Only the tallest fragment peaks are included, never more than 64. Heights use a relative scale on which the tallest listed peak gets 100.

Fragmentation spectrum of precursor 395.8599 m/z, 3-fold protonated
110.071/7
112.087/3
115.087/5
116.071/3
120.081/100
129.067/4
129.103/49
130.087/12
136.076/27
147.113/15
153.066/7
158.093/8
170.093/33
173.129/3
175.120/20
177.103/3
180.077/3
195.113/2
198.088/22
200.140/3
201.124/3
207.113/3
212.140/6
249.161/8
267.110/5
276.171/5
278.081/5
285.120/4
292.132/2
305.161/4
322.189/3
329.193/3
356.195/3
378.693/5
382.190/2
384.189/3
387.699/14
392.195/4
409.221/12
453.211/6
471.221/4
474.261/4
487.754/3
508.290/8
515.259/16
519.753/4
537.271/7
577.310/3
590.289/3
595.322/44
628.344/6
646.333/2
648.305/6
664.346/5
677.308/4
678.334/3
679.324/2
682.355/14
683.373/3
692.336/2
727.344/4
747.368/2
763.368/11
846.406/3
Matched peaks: 147.113: y1 +K, 537.271: y4 +M[+31.9898]NI, 763.368: y6 +PE, 382.190: y6++, 519.753: y8++ +KM[+15.9949], 276.171: b2 +FK, 129.103: y1-H2O, 130.087: y1-NH3, 648.305: y5-H2O, 846.406: y7-CH4SO, 487.754: y8-CH4SO++, 120.081: Imm-F
Sequence: FKM[+15.9949]PEM[+31.9898]NIK (favoured, 65%)

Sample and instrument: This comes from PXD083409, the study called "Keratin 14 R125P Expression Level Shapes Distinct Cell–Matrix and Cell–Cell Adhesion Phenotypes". This sample is of Homo sapiens origin. Experimental condition: material: integrin adhesion complexes from keratinocytes; time: 72 h culture; extract: DTBP-crosslinked integrin adhesion complex isolation, in-gel trypsin digestion. Proteins were cut into peptides with trypsin. Mass spectrometer used: Q Exactive HF.